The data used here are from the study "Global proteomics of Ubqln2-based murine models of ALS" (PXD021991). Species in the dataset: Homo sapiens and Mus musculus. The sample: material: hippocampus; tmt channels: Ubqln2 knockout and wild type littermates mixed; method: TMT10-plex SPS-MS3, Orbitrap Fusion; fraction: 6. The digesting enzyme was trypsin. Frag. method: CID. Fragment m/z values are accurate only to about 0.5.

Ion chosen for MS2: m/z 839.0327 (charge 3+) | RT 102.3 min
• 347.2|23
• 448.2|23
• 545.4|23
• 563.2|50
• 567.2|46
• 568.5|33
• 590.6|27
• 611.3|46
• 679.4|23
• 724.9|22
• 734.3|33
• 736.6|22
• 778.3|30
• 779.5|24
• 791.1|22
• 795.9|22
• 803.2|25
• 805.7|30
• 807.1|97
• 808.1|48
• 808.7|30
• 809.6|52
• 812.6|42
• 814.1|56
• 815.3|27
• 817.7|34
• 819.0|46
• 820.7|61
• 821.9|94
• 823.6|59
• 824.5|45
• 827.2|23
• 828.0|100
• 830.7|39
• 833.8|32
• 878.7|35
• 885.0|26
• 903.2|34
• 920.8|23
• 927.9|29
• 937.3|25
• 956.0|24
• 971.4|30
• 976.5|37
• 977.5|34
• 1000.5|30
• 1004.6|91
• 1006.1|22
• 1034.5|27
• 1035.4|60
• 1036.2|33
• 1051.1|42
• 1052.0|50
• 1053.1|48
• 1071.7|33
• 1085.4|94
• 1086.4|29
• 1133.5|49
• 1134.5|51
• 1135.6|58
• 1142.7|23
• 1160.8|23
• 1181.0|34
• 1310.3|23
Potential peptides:
* [TMT6plex]-FLESAAADVSDEDEDEDTDGR (confidence 0.90)
Mods: a TMT 6/10/11-plex tag on the N-terminus | Formula: C99[13C]4H156N25[15N]O47 | Mass error: +1.7 ppm | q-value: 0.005 | From protein: Striatin (Strn, O55106) | Location: 236-256 | Organism: Mus musculus | Measured neutral mass: 2514.076 Da
Ions assigned: 347.2: y3, 448.2: y4, 563.2: y5, 590.6: y10^2, 611.3: b10^2, 807.1: y7, 808.1: y7 iso1, 1034.5: b17^2 or b8, 1051.1: y9, 1085.4: b18^2, 1133.5: b9, 1142.7: b19^2